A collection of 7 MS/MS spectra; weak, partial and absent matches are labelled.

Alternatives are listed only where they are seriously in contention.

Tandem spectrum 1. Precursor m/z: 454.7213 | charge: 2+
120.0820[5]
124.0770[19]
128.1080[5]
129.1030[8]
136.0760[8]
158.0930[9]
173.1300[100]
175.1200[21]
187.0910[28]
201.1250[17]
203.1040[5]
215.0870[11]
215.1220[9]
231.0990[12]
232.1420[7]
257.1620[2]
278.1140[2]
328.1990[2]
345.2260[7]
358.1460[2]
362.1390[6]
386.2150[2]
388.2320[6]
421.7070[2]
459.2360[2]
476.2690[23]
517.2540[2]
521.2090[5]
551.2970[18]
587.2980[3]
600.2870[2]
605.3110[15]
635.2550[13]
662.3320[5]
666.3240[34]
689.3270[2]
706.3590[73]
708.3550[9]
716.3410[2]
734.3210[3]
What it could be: unknown
Observed mass: 907.428 Da

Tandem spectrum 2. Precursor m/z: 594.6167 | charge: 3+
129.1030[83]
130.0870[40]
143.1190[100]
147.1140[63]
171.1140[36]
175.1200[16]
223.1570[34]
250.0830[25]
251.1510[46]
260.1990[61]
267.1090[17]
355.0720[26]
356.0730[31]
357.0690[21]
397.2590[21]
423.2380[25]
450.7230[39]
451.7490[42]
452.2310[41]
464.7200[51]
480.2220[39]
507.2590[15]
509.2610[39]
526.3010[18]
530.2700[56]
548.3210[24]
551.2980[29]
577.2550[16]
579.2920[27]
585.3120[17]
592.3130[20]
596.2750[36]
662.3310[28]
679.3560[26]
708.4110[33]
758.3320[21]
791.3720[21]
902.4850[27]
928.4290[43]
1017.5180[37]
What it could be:
1. HLVGSGM(ox)SVQEHAGNDK - possible, 50%
Observed mass: 1780.828 Da
Labelled peaks:
y1: 147.1140
b2: 251.1510
b6: 551.2980
y1-H2O: 129.1030
y1-NH3: 130.0870
a2: 223.1570

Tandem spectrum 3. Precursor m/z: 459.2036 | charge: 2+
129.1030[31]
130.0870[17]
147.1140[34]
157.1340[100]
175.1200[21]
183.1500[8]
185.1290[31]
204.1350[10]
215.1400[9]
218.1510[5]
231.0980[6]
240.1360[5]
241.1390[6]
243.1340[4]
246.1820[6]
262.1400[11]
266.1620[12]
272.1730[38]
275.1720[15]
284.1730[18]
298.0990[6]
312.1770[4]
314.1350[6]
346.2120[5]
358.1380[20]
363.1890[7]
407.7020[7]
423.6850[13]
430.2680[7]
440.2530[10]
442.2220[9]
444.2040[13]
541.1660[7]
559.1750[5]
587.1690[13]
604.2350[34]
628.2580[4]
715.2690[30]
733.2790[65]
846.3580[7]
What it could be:
1. ALEC(cam)C(cam)HK - confident, 99%
Share of listed intensity explained: 69% | Observed mass: 916.393 Da
Labelled peaks:
y1: 147.1140
y2: 284.1730
y3: 444.2040
y4: 604.2350
y5: 733.2790
y6: 846.3580
y6(2+): 423.6850
b2: 185.1290
y1-H2O: 129.1030
y1-NH3: 130.0870
y2-H2O: 266.1620
y5-H2O: 715.2690
y5-H2O(2+): 358.1380
a2: 157.1340
internal LE-CO: 215.1400
internal LE: 243.1340
internal C(cam)H: 298.0990
internal EC(cam)C(cam)H: 587.1690

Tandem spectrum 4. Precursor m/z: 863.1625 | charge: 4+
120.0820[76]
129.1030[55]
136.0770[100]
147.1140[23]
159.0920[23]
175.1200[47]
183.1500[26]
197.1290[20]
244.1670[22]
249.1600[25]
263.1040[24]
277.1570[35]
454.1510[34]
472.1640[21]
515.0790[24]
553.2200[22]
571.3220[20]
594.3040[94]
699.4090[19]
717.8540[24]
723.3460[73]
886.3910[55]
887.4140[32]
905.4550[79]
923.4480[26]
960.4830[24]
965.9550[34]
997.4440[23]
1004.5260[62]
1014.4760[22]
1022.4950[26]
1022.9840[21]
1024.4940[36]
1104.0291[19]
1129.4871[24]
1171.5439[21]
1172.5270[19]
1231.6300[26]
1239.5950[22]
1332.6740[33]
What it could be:
1. VGSSETSLQTYHFHIQDIYLDQYEGFQSR via the M+1 peak - probable, 90%
Share of listed intensity explained: 46% | Observed mass: 3448.621 Da (M+1 peak)
Labelled peaks:
y1: 175.1200
y5: 594.3040
y6: 723.3460
y8: 1014.4760
y9: 1129.4871
b17(2+): 965.9550
b18(2+): 1022.4950
b19(2+): 1104.0291
y8-NH3: 997.4440
a2: 129.1030
internal IY-CO: 249.1600
internal IY: 277.1570
immonium F: 120.0820
immonium Y: 136.0770

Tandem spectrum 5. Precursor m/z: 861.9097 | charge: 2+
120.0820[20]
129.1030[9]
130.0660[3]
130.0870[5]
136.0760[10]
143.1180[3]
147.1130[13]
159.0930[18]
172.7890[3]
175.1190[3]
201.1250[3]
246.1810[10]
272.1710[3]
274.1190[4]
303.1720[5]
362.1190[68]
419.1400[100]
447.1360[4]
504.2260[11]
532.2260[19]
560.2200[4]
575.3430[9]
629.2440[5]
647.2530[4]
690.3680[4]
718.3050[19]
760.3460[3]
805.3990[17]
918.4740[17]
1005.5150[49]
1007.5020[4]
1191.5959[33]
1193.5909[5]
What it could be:
1. C(pyrocam)FAGLWSLDDSEIVK - likely, 70%
Observed mass: 1721.805 Da
Labelled peaks:
y1: 147.1130
y2: 246.1810
y5: 575.3430
y6: 690.3680
y7: 805.3990
y8: 918.4740
y9: 1005.5150
y10: 1191.5959
b3: 362.1190
b4: 419.1400
b5: 532.2260
b6: 718.3050
y1-H2O: 129.1030
y1-NH3: 130.0870
a5: 504.2260
internal SL: 201.1250
internal WS: 274.1190
internal DDSE: 447.1360
immonium F: 120.0820
immonium W: 159.0930

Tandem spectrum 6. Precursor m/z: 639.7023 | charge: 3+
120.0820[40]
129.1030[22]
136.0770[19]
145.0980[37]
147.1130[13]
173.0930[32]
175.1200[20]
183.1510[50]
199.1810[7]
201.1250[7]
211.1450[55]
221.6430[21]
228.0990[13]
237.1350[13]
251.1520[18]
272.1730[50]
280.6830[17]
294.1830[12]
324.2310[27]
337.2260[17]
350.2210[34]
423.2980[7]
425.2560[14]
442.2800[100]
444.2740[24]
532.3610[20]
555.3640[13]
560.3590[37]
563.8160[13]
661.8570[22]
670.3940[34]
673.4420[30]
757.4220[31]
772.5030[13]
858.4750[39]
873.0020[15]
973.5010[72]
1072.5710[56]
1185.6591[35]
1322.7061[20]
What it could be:
1. ATPLIVHLVDTSS(fo)LPLGR - probable, 85%
Share of listed intensity explained: 74% | Observed mass: 1916.085 Da
Labelled peaks:
y1: 175.1200
y4: 442.2800
y4(2+): 221.6430
y5: 555.3640
y6: 670.3940
y7: 757.4220
y8: 858.4750
y9: 973.5010
y10: 1072.5710
y11: 1185.6591
y12: 1322.7061
y12(2+): 661.8570
y16(2+): 873.0020
b2: 173.0930
y4-NH3: 425.2560
a2: 145.0980
internal PL-CO: 183.1510
internal PL: 211.1450
internal VH: 237.1350
internal HL: 251.1520
internal PLI: 324.2310
internal IVH: 350.2210
internal PLIV: 423.2980
internal PLIVH: 560.3590
internal PLIVHL: 673.4420

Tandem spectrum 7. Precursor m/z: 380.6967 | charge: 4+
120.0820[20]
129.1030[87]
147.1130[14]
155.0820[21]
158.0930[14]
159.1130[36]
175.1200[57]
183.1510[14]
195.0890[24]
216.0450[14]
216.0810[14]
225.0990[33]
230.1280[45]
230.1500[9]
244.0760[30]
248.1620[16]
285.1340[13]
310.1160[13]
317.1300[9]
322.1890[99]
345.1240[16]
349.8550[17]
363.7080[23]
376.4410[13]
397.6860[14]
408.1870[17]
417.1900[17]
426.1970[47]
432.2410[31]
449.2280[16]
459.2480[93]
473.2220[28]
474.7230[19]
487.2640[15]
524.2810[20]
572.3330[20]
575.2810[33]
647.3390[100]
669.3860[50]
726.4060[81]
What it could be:
1. M(ox)NT(-h2o)KPSHGPIHFR - likely, 70%
Observed mass: 1518.758 Da
Labelled peaks:
y1: 175.1200
y2: 322.1890
y3: 459.2480
y3(2+): 230.1280
y4: 572.3330
y5: 669.3860
y6: 726.4060
y6(2+): 363.7080
y7(2+): 432.2410
y9(2+): 524.2810
y9(3+): 349.8550
b3: 345.1240
b4: 473.2220
b7(2+): 397.6860
b8(2+): 426.1970
b9(2+): 474.7230
y1-NH3: 158.0930
b2-H2O: 244.0760
b8-H2O(2+): 417.1900
a3: 317.1300
prec-NH3(4+): 376.4410
internal GP: 155.0820
internal HG: 195.0890
internal SH: 225.0990
internal HF: 285.1340
immonium F: 120.0820

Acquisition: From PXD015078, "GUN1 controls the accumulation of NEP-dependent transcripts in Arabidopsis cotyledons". Source organism: Arabidopsis thaliana. The digestion used trypsin. Source instrument: Q Exactive.